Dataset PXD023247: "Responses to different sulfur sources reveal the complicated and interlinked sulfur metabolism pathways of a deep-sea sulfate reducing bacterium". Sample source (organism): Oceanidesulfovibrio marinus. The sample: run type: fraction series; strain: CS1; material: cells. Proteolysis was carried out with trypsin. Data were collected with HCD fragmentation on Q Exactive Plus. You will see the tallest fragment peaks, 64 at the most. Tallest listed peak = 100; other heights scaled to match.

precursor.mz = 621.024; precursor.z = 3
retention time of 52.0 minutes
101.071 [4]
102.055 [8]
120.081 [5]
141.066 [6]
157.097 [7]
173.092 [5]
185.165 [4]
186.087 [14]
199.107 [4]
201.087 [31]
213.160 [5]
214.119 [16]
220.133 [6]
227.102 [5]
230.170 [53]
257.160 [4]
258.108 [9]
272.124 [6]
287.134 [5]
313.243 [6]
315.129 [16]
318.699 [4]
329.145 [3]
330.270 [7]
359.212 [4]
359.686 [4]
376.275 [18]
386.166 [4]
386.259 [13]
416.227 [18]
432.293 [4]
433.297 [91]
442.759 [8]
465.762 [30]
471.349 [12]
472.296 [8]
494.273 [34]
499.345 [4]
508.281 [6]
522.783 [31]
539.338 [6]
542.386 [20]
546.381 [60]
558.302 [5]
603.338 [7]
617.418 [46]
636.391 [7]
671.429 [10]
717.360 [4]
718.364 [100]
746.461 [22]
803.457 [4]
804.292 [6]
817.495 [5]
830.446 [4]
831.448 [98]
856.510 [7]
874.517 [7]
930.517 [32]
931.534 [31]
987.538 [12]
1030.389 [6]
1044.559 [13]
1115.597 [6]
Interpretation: [+229.1629]-ELMDIVGGAEALK[+229.1629]G
Confidence in the match: confident
Mods: a TMT 6/10/11-plex tag on the N-terminus and a TMT 6/10/11-plex tag on K13
Elemental formula: C76[13C]8H143N17[15N]2O25S
Theoretical neutral mass: 1860.0432 Da
Intensity explained: 74%
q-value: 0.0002
From protein: ATP synthase gamma chain (atpG, A0A6P1ZK43)
Residues: 282-295
Order not fixed by the main ion series: K13-G14
Peak labels:
| m/z | ion |
|---|---|
| 102.06 | immonium E |
| 157.10 | VG internal |
| 173.09 | AE-CO internal |
| 185.17 | IV-CO internal |
| 186.09 | GGA internal |
| 201.09 | AE internal |
| 213.16 | IV internal |
| 214.12 | VGG internal |
| 230.17 | cleaved tag |
| 258.11 | GAE internal |
| 272.12 | AEA internal |
| 315.13 | GGAE internal |
| 329.15 | GAEA internal |
| 359.21 | b1 |
| 433.30 | y2 |
| 471.35 | LK[+229.1629] internal |
| 472.30 | b2 |
| 542.39 | ALK[+229.1629] internal |
| 546.38 | y3 |
| 603.34 | b3 |
| 617.42 | y4 |
| 671.43 | EALK[+229.1629] internal |
| 718.36 | b4 |
| 746.46 | y5 |
| 803.46 | a5 |
| 817.50 | y6 |
| 831.45 | b5 |
| 856.51 | y7-H2O |
| 874.52 | y7 |
| 930.52 | b6 |
| 931.53 | y8 |
| 987.54 | b7 |
| 1044.56 | b8 |
| 1115.60 | b9 |